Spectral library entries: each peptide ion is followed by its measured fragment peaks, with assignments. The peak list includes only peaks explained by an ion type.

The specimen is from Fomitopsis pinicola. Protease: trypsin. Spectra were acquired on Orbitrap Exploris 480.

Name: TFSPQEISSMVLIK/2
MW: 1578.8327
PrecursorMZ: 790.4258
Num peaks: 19
120.081 326 immonium F
129.102 205 y1-H2O
147.113 328 y1
185.092 150 SP internal
221.128 999 a2
226.119 363 PQ internal
249.122 599 b2
260.196 146 y2
355.160 202 PQE internal
373.281 251 y3
442.196 156 SPQE internal
555.279 168 PQEIS internal
565.327 138 y10-H2O 2+
622.850 560 y11 2+
777.452 477 y7
872.424 130 b8-H2O
890.540 437 y8
1019.571 541 y9
1244.692 377 y11
P(correct): 99%